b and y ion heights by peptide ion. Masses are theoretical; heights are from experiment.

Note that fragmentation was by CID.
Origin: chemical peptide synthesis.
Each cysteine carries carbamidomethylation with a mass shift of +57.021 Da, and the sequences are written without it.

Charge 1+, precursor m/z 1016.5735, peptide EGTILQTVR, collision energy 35
<pre>
375.235(2) y3
401.203(1) b4
503.294(2) y4
514.287(3) b5
616.378(3) y5
642.346(2) b6
729.462(5) y6
743.393(2) b7
830.509(3) y7
842.462(1) b8
887.531(100) y8
</pre>

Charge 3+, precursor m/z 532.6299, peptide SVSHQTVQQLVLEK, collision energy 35
<pre>
187.108(7) b2
276.155(5) y2
320.656(4) b6^2+
365.229(6) y6^2+
370.190(38) b7^2+
389.239(24) y3
411.199(9) b4
429.258(50) y7^2+
434.220(38) b8^2+
478.792(9) y8^2+
488.308(42) y4
498.249(40) b9^2+
539.257(3) b5
554.791(29) b10^2+
593.346(2) y10^2+
601.392(41) y5
604.325(35) b11^2+
640.305(20) b6
660.867(10) b12^2+
661.875(6) y11^2+
705.391(73) y12^2+
725.388(16) b13^2+
729.451(63) y6
739.373(37) b7
754.925(2) y13^2+
857.509(100) y7
867.432(7) b8
956.578(1) y8
995.490(2) b9
</pre>

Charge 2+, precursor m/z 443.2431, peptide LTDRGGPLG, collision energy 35
<pre>
215.139(8) b2
286.176(7) y3
330.166(2) b3
336.177(2) y7^2+
343.198(1) y4
349.185(21) b7^2+
386.701(3) y8^2+
400.219(2) y5
405.727(100) b8^2+
486.267(5) b4
543.289(2) b5
556.320(4) y6
600.310(12) b6
671.347(29) y7
697.363(17) b7
772.395(8) y8
</pre>

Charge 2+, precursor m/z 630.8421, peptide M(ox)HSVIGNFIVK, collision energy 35
<pre>
246.181(7) y2
285.102(65) b2
359.265(2) y3
372.134(25) b3
395.745(3) y7^2+
445.279(3) y8^2+
451.713(5) b8^2+
471.202(26) b4
488.795(3) y9^2+
506.334(5) y4
508.255(3) b9^2+
557.324(14) y10^2+
584.286(35) b5
620.377(63) y5
677.398(72) y6
755.350(7) b7
790.482(72) y7
889.551(69) y8
902.419(16) b8
976.583(100) y9
1015.503(12) b9
1113.641(5) y10
1114.571(17) b10
</pre>

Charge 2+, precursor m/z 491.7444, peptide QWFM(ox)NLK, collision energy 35
<pre>
147.113(10) y1
260.197(11) y2
261.141(2) y4^2+
315.145(13) b2
334.675(42) y5^2+
374.240(49) y3
427.715(3) y6^2+
462.214(2) b3
521.275(67) y4
668.344(100) y5
836.376(5) b6
854.423(3) y6
</pre>

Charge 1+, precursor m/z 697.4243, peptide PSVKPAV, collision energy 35
<pre>
284.160(41) b3
286.176(7) y3
412.255(100) b4
414.271(15) y4
509.308(6) b5
513.340(5) y5
580.345(22) b6
600.372(2) y6
</pre>

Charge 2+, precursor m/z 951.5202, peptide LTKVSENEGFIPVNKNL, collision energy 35
<pre>
343.234(1) b3
374.240(3) y3
442.302(6) b4
488.283(7) y4
529.334(1) b5
553.280(8) b10^2+
587.351(1) y5
658.377(5) b6
684.404(99) y6
687.357(2) y12^2+
772.420(3) b7
780.407(2) y14^2+
797.488(11) y7
828.951(2) b15^2+
844.454(10) y15^2+
885.973(27) b16^2+
894.978(7) y16^2+
901.463(8) b8
1001.578(10) y9
1105.552(12) b10
1130.620(3) y10
1218.636(100) b11
1244.663(8) y11
1315.689(2) b12
1373.706(3) y12
1414.758(12) b13
1460.738(13) y13
1528.801(4) b14
1559.806(6) y14
1656.896(1) b15
</pre>

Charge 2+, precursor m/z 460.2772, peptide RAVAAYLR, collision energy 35
<pre>
175.119(22) y1
228.146(1) b2
288.203(3) y2
327.214(2) b3
346.708(2) y6^2+
398.251(3) b4
451.266(100) y3
469.288(10) b5
522.303(4) y4
593.341(9) y5
632.352(30) b6
692.409(13) y6
745.436(27) b7
763.446(21) y7
</pre>

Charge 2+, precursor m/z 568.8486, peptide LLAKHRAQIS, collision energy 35
<pre>
219.134(2) y2
227.175(10) b2
298.213(5) b3
347.193(3) y3
356.198(3) y6^2+
395.756(1) b7^2+
420.246(11) y7^2+
426.307(8) b4
455.764(46) y8^2+
459.785(41) b8^2+
512.307(17) y9^2+
516.327(87) b9^2+
574.331(6) y5
711.390(100) y6
719.468(8) b6
790.505(6) b7
839.485(10) y7
910.522(18) y8
918.563(3) b8
</pre>

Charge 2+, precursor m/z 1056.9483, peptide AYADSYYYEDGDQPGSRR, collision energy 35
<pre>
421.172(3) b4
475.274(2) y4
508.204(6) b5
572.326(7) y5
640.287(5) y11^2+
671.267(6) b6
700.385(67) y6
721.818(2) y12^2+
803.350(3) y13^2+
834.330(10) b7
846.866(100) y14^2+
872.433(76) y8
904.380(4) y15^2+
969.892(3) b17^2+
987.460(5) y9
997.394(7) b8
1021.430(2) y17^2+
1126.436(5) b9
1241.463(20) b10
1279.566(1) y11
1413.512(22) b12
1541.570(2) b13
1938.778(1) b17
</pre>